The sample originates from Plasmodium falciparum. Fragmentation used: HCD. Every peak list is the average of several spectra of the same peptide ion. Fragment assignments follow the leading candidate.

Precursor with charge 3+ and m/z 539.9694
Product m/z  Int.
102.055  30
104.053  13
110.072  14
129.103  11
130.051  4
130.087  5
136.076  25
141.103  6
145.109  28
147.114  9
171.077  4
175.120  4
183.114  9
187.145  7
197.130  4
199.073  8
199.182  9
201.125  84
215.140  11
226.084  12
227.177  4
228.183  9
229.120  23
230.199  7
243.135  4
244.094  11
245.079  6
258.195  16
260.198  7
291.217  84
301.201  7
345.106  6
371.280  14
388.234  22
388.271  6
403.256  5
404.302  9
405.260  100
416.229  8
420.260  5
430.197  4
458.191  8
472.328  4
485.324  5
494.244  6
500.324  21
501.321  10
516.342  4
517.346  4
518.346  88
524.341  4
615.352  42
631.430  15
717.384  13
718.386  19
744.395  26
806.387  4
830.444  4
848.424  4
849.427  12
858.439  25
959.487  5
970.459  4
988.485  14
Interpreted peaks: 291.217 y(1); 405.260 y(2); 518.346 y(3); 631.430 y(4); 258.195 b(1); 371.280 b(2); 500.324 b(3); 615.352 b(4); 744.395 b(5); 858.439 b(6); 388.234 y(2)-NH3; 501.321 y(3)-NH3; 970.459 b(7)-NH3; 230.199 a(1); 472.328 a(3); 830.444 a(6); 199.182 II-CO internal; 215.140 LE-CO internal; 226.084 EN-H2O internal; 227.177 II internal; 243.135 LE internal; 244.094 EN internal; 245.079 ED internal; 102.055 E immonium; 145.109 intact tag
Assignment: (itraq4)-ILEDENEIINK(itraq4) (confidence 99%)
Elemental formula: C65[13C]6H120N16[15N]2O24; Monoisotopic mass: 1616.8865 Da; Order not fixed by the main ion series: none